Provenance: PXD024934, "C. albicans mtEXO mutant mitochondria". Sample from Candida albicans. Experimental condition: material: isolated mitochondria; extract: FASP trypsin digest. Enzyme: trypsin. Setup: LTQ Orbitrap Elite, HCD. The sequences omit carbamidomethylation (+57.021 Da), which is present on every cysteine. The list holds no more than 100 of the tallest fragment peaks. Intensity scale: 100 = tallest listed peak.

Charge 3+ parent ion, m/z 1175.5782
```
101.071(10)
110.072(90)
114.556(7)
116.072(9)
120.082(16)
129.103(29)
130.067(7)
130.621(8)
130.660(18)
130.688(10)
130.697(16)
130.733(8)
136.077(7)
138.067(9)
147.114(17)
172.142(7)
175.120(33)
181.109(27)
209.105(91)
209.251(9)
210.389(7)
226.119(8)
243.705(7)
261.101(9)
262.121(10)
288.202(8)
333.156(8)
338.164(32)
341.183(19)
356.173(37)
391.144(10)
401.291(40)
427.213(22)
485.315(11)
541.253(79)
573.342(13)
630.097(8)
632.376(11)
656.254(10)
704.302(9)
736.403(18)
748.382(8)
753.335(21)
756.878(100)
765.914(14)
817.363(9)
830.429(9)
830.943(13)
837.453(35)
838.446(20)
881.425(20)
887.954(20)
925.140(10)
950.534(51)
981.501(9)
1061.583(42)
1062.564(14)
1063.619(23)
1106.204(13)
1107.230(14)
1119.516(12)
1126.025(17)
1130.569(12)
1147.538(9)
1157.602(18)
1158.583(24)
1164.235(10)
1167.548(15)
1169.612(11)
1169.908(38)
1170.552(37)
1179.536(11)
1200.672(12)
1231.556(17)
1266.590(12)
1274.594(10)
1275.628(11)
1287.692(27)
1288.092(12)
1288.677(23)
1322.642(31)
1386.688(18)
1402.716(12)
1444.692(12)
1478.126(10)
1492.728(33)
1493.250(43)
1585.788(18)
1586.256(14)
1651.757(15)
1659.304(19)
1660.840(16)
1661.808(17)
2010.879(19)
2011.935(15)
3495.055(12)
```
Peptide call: HAFANPDKPALICEADDEKDSHILTYGDLLR - firm
Modifications: only the fixed ones | Molecular formula: C154H238N42O51S | Calculated monoisotopic mass: 3523.7042 Da | Precursor error: +2.4 ppm | Bond coverage: 20 of 30 | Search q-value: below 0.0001 | Protein match: Acetyl-coenzyme A synthetase 2 (ACS2, Q8NJN3) | Protein positions: 101-131
Peaks accounted for:
* 209.11 = b2
* 110.07 = immonium H
* 541.25 = b5
* 950.53 = y8
* 401.29 = y3
* 1169.91 = precursor-17^3+
* 356.17 = b3
* 837.45 = y7
* 1492.73 = y26^2+
* 175.12 = y1
* 338.16 = b3-18
* 1322.64 = y23^2+
* 1287.69 = y11
* 181.11 = a2
* 1063.62 = y9
* 427.21 = b4
* 753.34 = b7
* 881.43 = b8
* 887.95 = y15^2+
* 341.18 = int(PDK)
* 736.40 = y6
* 1386.69 = y24^2+
* 1231.56 = b22^2+
* 120.08 = immonium F
* 765.91 = y13^2+
* 573.34 = y5
* 1119.52 = b20^2+
* 1200.67 = y10
* 1402.72 = y12
* 1288.09 = b23^2+
* 262.12 = b5-18^2+
* 830.43 = y14^2+
* 288.20 = y2
* 333.16 = int(FAN)
* 136.08 = immonium Y